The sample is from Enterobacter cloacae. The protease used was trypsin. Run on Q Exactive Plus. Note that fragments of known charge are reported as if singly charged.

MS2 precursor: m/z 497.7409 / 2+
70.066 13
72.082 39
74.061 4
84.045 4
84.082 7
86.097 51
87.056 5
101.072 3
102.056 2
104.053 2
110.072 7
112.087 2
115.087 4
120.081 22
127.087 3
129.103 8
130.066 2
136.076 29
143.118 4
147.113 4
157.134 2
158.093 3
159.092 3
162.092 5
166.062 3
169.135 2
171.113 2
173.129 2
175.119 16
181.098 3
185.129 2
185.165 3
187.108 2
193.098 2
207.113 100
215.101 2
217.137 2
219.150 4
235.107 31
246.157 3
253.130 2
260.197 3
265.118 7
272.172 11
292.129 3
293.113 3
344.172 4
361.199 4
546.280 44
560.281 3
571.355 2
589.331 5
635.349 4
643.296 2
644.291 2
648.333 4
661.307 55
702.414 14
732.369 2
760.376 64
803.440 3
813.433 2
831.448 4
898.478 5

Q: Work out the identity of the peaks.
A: 175.119: y(1); 361.199: y(2); 546.280: y(4); 661.307: y(5); 760.376: y(6); 235.107: b(2); 158.093: y(1)-NH3; 344.172: y(2)-NH3; 643.296: y(5)-H2O; 207.113: a(2); 187.108: internal VD-CO; 215.101: internal VD; 72.082: imm. V; 84.045: imm. Q-NH3; 101.072: imm. Q; 112.087: imm. R-NH3; 120.081: imm. F; 159.092: imm. W

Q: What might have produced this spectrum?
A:
1) SFVDGQWR, probability 0.99

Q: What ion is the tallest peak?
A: You are looking at a(2) at m/z 207.113, which corresponds to the first 2 residues (SF), charge 1+, minus CO.